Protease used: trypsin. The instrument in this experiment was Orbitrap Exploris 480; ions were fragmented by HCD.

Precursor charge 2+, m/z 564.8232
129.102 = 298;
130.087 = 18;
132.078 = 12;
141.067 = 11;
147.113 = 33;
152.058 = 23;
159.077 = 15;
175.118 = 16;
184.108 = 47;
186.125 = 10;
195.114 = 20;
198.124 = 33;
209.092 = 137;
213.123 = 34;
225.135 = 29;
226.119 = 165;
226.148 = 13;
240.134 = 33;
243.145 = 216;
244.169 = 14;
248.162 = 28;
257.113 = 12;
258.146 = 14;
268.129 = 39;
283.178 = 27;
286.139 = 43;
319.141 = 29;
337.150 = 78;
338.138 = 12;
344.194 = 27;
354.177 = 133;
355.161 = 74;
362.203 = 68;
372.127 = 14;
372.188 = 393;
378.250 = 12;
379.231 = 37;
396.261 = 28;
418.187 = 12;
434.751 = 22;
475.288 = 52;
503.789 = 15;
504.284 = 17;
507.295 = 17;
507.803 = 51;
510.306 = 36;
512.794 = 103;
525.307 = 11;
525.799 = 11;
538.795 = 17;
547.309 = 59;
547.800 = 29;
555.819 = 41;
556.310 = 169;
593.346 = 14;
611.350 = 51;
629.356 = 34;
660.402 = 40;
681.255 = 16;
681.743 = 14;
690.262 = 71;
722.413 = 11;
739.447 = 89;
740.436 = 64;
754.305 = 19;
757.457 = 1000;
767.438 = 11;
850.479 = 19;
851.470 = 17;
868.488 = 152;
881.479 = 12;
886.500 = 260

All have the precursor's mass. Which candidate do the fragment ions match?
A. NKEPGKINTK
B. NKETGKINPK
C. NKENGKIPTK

A fits best. How many b and y ions does each candidate match? 13 for A, 8 for B and 9 for C.

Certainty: 99%
Matched peaks: y(7) (757.457), b(3) (372.188), y(1)-H2O (129.102), y(8) (886.500), b(2) (243.145), p-NH3^2+ (556.310), b(2)-NH3 (226.119), y(8)-H2O (868.488), b(3)-H2O (354.177), y(7)-H2O (739.447), b(3)-NH3 (355.161), y(3) (362.203), y(7)-NH3 (740.436), y(4) (475.288), PGKINT internal (611.350), y(9)^2+ (507.803), p-H2O^2+ (555.819), y(6) (660.402), y(7)^2+ (379.231), PGKIN internal (510.306), y(1) (147.113), KE-H2O internal (240.134), b(2)-H2O (225.135), y(2) (248.162), PGKI internal (396.261), a(3) (344.194), PGK internal (283.178), y(8)-H2O^2+ (434.751), y(1)-NH3 (130.087), KE internal (258.146), b(8) (881.479), b(7) (767.438), GK internal (186.125)